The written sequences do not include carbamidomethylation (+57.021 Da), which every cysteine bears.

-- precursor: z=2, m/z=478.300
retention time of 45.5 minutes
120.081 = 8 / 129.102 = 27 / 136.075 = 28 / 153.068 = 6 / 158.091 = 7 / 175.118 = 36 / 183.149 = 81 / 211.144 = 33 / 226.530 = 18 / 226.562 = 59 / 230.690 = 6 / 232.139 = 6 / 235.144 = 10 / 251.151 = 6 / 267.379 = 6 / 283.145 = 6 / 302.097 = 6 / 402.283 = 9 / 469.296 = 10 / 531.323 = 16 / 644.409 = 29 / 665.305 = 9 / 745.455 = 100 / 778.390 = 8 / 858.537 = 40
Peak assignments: 175.118 = y1; 402.283 = y3; 531.323 = y4; 644.409 = y5; 745.455 = y6; 858.537 = y7; 211.144 = b2; 158.091 = y1-NH3; 183.149 = a2; 469.296 = parent-H2O++
Potential peptides:
1) PLTLEVKR, 0.99
Formula: C43H78N12O12; Observed mass: 954.585 Da

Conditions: The biological material was derived from Fomitopsis pinicola. The protein sample was treated with trypsin for digestion. Analysis was carried out on Orbitrap Exploris 480.